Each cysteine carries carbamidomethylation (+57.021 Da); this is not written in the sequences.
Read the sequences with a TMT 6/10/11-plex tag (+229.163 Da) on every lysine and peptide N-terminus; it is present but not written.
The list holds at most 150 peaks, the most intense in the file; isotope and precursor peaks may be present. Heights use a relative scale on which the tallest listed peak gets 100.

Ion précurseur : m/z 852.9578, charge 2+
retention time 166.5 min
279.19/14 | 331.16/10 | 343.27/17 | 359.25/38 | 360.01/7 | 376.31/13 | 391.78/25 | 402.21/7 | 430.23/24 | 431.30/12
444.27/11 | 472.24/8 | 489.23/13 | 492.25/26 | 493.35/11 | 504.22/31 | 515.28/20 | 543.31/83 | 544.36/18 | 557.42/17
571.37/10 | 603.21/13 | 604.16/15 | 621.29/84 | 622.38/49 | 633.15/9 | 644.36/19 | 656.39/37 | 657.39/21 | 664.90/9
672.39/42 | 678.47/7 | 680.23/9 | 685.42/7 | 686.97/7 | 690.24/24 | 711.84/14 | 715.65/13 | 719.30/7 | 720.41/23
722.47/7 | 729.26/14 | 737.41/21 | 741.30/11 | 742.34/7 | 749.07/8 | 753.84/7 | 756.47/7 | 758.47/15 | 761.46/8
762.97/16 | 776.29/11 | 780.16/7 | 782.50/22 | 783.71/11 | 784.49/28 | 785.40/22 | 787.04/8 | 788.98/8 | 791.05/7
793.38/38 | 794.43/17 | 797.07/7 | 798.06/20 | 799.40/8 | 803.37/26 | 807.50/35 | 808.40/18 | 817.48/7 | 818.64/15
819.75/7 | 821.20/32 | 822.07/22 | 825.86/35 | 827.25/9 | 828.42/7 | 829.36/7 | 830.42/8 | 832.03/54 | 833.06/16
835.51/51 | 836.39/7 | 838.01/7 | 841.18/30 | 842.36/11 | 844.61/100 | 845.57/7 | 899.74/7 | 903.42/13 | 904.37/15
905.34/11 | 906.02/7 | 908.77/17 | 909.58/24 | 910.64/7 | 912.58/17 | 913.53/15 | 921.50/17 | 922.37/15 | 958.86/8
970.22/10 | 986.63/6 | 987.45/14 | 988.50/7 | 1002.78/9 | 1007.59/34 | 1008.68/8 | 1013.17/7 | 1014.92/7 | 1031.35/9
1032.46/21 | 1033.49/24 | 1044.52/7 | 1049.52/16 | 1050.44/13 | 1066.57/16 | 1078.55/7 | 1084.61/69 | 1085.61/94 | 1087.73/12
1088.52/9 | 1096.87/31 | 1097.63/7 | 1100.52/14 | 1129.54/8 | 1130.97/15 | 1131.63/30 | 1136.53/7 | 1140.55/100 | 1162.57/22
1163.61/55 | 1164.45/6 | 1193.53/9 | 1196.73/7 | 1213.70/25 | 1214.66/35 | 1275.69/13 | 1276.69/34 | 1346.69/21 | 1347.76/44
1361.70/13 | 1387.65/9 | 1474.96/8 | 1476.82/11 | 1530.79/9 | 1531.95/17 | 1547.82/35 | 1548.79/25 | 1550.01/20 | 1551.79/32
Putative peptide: EALLQQGDEFLGR
Confidence: 99%
Modified residues: only the fixed ones
Elemental formula: C72[13C]4H122N19[15N]O24
Error: -2.0 ppm
Bonds covered: 9 of 12
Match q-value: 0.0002
Residues the ladder does not order: G7-D8, F10-G12
Assigned peaks:
m/z 331.16: a1
m/z 359.25: b1
m/z 402.21: a2
m/z 430.23: b2
m/z 492.25: y4
m/z 493.35: y4 isotope
m/z 515.28: a3
m/z 543.31: b3
m/z 544.36: b3 isotope
m/z 621.29: y5
m/z 656.39: b4
m/z 657.39: b4 isotope
m/z 719.30: y6-NH3
m/z 756.47: a5
m/z 784.49: b5
m/z 793.38: y7
m/z 794.43: y7 isotope
m/z 903.42: y8-H2O
m/z 904.37: y8-NH3
m/z 912.58: b6
m/z 921.50: y8
m/z 1032.46: y9-NH3
m/z 1049.52: y9
m/z 1050.44: y9 isotope
m/z 1066.57: b8-H2O
m/z 1084.61: b8
m/z 1162.57: y10
m/z 1196.73: b9-NH3
m/z 1213.70: b9
m/z 1275.69: y11
m/z 1346.69: y12
m/z 1530.79: b12

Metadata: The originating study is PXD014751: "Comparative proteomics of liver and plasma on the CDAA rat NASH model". The sample was obtained from Rattus norvegicus. Proteins were digested with trypsin. Instrument: Orbitrap Fusion Lumos, CID. Fragment masses are of low resolution, good to about 0.5 m/z.